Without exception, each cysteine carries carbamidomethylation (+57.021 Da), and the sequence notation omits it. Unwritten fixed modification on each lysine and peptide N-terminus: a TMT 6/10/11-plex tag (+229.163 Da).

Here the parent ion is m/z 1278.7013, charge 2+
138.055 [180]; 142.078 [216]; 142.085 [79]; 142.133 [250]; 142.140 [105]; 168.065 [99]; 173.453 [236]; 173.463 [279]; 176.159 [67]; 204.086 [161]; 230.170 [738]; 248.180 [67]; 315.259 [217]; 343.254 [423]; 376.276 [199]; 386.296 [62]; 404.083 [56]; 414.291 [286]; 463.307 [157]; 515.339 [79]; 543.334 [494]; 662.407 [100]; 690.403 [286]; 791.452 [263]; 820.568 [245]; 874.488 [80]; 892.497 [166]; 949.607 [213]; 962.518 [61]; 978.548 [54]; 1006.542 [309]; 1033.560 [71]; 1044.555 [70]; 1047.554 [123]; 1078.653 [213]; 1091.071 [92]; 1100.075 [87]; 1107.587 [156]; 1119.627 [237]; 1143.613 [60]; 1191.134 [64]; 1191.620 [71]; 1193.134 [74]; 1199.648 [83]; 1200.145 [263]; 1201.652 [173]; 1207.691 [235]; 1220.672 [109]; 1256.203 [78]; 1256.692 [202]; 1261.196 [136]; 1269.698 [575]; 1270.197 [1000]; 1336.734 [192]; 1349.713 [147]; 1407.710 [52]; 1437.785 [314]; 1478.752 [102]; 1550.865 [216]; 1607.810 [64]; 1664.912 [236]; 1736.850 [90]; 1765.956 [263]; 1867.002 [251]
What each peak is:
y1: 376.276
y2: 463.307
y3: 820.568
y4: 949.607
y5: 1078.653
y6: 1207.691
y7: 1336.734
y8: 1437.785
y9: 1550.865
y10: 1664.912
y11: 1765.956
y12: 1867.002
y15²⁺: 1107.587
b1: 343.254
b2: 414.291
b3: 543.334
b4: 690.403
b5: 791.452
b6: 892.497
b7: 1006.542
b8: 1119.627
b9: 1220.672
b10: 1349.713
b11: 1478.752
b12: 1607.810
b13: 1736.850
b14²⁺: 1047.554
b15²⁺: 1091.071
b6-H2O: 874.488
a1: 315.259
a2: 386.296
a3: 515.339
a4: 662.407
a7: 978.548
prec-H2O²⁺: 1269.698
prec-NH3²⁺: 1270.197
cleaved tag: 230.170
Assignment: IAEFTTNLTEEEEKSK (99%)
Mods: only the fixed ones
Formula: C104[13C]12H189N22[15N]3O38
Mass error: -2.3 ppm
Share of listed intensity explained: 73%
Backbone bonds with an ion: 15 of 15
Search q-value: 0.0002
Order not fixed by the main ion series: none

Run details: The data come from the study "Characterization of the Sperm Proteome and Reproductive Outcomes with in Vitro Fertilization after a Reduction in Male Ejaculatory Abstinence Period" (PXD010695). Material from Homo sapiens was analysed. Sample details: material: sperm from semen; clinical group: normal. Peptides were produced with trypsin as the protease. Fragmentation: HCD; instrument: Orbitrap Fusion.